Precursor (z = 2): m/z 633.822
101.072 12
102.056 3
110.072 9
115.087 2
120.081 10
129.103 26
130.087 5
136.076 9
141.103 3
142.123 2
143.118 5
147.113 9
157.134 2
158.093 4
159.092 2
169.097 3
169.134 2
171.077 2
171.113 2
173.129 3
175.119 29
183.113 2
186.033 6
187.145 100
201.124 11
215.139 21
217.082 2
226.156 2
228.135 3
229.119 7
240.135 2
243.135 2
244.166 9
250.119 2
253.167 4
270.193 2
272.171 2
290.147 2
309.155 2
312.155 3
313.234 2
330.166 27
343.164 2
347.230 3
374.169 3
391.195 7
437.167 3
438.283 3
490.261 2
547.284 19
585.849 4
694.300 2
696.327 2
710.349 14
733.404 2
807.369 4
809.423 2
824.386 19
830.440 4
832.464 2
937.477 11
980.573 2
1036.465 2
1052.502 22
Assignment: TLDLNYGVTDR
ID confidence: very strong
PTMs: none
Theoretical neutral mass: 1265.6252 Da
Bonds covered: 9 of 10
Protein match: Transporter (NITMOv2_1616, A0A0K2GAS0)
Location: 97-107
Protein's organism: Nitrospira moscoviensis
Precursor neutral mass: 1265.629 Da
Order not shown by the fragments: T1-L2
Matched peaks:
m/z 136.076: imm(Y)
m/z 158.093: y1-NH3
m/z 173.129: int. VT-CO
m/z 175.119: y1
m/z 183.113: int. VT-H2O
m/z 187.145: a2
m/z 201.124: int. VT
m/z 215.139: b2
m/z 217.082: int. TD
m/z 228.135: int. LN
m/z 229.119: int. LD
m/z 290.147: y2
m/z 312.155: b3-H2O
m/z 330.166: b3
m/z 343.164: int. DLN
m/z 374.169: y3-NH3
m/z 391.195: y3
m/z 490.261: y4
m/z 547.284: y5
m/z 710.349: y6
m/z 807.369: y7-NH3
m/z 824.386: y7
m/z 937.477: y8
m/z 1052.502: y9

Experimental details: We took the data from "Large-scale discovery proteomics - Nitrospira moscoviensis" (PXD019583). Organism(s): Nitrospira moscoviensis. Sample details: strain: M-1; genome: NZ_CP011801.1; material: cells; medium: NOB mineral salts medium with nitrite; setting: membrane bioreactor, steady state; extract: membrane protein fraction (DDM solubilised). Peptides were generated by digestion with trypsin. Data acquired on Q Exactive.